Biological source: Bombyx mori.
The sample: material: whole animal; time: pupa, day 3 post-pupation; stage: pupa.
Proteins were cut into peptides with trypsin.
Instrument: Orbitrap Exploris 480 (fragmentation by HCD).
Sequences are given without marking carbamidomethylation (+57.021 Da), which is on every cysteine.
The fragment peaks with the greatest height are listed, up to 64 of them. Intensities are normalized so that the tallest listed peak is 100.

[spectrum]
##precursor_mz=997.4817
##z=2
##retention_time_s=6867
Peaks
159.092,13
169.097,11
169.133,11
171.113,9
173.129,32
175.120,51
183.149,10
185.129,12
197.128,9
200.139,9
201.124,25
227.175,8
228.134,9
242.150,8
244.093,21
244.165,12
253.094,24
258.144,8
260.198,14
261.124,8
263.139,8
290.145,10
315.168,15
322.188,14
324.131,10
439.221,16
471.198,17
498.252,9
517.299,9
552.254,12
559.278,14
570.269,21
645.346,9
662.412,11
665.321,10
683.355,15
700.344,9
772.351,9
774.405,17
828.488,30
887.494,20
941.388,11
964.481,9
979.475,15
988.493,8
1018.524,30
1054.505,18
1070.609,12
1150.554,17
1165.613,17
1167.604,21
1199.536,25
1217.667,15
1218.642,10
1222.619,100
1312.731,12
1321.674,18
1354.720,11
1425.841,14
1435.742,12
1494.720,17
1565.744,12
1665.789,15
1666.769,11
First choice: SLQDDNVGFMIEELIDR (secure)
Mods: none; Formula: C85H136N22O31S; Calculated mass: 1992.9463 Da; Mass error: +1.3 ppm; Explained intensity: 37%; Backbone bonds with an ion: 12 of 16; Observed mass: 1992.949 Da; Stretches of unproven order: S1-L2, E13-I15
Ions assigned: 173.129 -> a2, 175.120 -> y1, 201.124 -> b2, 290.145 -> y2, 645.346 -> y5, 772.351 -> b7, 774.405 -> y6, 887.494 -> y7, 988.493 -> parent-H2O^2, 1018.524 -> y8, 1165.613 -> y9, 1222.619 -> y10, 1321.674 -> y11, 1435.742 -> y12, 1665.789 -> y14